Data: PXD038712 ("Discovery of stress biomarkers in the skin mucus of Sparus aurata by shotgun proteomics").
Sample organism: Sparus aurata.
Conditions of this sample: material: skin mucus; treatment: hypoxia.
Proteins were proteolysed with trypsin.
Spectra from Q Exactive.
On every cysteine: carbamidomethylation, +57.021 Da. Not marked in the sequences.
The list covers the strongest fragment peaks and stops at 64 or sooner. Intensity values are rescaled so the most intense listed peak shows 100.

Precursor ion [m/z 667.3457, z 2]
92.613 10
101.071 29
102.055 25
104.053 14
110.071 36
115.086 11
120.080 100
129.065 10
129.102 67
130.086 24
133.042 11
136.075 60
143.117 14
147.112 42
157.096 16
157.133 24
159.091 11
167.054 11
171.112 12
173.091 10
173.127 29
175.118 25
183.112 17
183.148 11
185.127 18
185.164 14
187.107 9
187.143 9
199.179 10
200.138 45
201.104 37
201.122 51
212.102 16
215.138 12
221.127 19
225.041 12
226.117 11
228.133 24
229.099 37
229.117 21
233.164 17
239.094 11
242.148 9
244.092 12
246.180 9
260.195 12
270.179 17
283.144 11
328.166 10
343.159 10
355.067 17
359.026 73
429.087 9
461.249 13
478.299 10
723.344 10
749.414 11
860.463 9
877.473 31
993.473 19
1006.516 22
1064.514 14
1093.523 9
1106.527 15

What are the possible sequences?
GVLAGNVFDWGAK
Assignment confidence: confident

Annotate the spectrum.
y(1) at 147.112 | y(4) at 461.249 | y(6) at 723.344 | y(9) at 993.473 | y(10) at 1064.514 | b(2) at 157.096 | b(3) at 270.179 | y(1)-NH3 at 130.086 | y(2)-H2O at 200.138 | y(2)-NH3 at 201.122 | a(2) at 129.102 | internal-LAG at 242.148 | imm. F at 120.080 | imm. W at 159.091

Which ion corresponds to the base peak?
Assignment for m/z 120.080: imm. F, i.e. the immonium ion of phenylalanine.

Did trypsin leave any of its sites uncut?
None.